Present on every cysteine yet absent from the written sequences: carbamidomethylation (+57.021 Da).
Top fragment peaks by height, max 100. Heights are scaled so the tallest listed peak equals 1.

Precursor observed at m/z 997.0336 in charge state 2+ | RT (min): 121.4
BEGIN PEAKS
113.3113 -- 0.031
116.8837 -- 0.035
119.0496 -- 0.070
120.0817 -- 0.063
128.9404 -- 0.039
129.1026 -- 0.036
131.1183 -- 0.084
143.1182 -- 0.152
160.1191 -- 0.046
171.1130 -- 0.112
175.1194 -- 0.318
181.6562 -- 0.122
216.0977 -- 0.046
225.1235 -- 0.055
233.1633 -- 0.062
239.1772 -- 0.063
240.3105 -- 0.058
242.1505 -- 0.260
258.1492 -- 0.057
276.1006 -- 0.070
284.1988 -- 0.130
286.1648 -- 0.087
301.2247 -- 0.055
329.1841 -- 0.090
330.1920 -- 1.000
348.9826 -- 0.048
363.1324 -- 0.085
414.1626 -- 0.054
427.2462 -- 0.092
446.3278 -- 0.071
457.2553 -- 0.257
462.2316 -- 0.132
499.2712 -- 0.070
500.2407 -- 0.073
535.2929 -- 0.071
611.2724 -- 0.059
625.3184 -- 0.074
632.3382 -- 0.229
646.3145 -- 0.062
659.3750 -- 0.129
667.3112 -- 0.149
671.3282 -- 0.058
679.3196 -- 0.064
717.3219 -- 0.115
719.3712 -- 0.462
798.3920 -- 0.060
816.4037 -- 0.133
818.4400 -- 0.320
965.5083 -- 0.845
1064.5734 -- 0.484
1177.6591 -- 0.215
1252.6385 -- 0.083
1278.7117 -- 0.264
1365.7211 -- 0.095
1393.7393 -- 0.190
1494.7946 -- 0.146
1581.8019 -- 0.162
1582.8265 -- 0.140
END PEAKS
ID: AVLQSTDTLVFVSGITADR, probability 0.99
Formula: C87H145N23O30
Theoretical neutral mass: 1992.0528 Da
Intensity explained: 56%
Source protein: Probable conserved membrane protein (Rv3888c, O05456)
Residues: 221-239
Residues the ladder does not order: A1-V2, G14-I15, T16-D18
Identified fragments: 120.0817 -> imm F, 143.1182 -> a2, 171.1130 -> b2, 175.1194 -> y1, 216.0977 -> internal QS, 242.1505 -> internal LQ, 284.1988 -> b3, 329.1841 -> internal LQS, 462.2316 -> y4, 632.3382 -> y6, 719.3712 -> y7, 798.3920 -> b8-H2O, 816.4037 -> b8, 818.4400 -> y8, 965.5083 -> y9, 1064.5734 -> y10, 1177.6591 -> y11, 1278.7117 -> y12, 1393.7393 -> y13, 1494.7946 -> y14, 1581.8019 -> y15

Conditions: The origin of the sample is Mycobacterium tuberculosis H37Rv. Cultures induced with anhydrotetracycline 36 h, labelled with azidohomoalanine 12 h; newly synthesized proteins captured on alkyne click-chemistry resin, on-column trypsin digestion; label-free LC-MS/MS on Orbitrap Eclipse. Proteolysis was carried out with trypsin. Instrument | Orbitrap Eclipse.